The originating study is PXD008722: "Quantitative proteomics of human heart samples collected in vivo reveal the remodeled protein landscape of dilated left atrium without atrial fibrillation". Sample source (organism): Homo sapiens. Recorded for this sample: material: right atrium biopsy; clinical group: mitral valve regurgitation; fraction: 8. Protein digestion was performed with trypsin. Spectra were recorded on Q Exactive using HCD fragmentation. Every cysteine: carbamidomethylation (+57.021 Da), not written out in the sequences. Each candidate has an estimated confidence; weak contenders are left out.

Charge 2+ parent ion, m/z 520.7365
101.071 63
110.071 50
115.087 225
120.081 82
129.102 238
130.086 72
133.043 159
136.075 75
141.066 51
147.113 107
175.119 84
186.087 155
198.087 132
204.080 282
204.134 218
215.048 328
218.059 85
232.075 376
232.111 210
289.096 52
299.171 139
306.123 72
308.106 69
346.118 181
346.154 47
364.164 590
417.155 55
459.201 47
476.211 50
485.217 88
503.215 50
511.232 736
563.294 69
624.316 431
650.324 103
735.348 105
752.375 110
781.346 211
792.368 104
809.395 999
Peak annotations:
m/z 147.11: y1
m/z 204.13: y2
m/z 364.16: y3
m/z 511.23: y4
m/z 624.32: y5
m/z 752.38: y6
m/z 809.40: y7
m/z 485.22: y8++
m/z 232.08: b2
m/z 289.10: b3
m/z 417.16: b4
m/z 129.10: y1-H2O
m/z 130.09: y1-NH3
m/z 346.15: y3-H2O
m/z 735.35: y6-NH3
m/z 792.37: y7-NH3
m/z 204.08: a2
m/z 186.09: GQ internal
m/z 218.06: CG internal
m/z 299.17: GQI internal
m/z 308.11: FC internal
m/z 346.12: CGQ internal
m/z 459.20: CGQI internal
m/z 101.07: Q immonium
m/z 120.08: F immonium
m/z 133.04: C(cam) immonium
Proposed sequence: ACGQIFCGK
Chance of being right: 99%
Elemental formula: C43H69N13O13S2 | Bond coverage: 8 of 8 | Protein: Hepatocyte growth factor-regulated tyrosine kinase substrate (HGS, O14964) | Protein's organism: Homo sapiens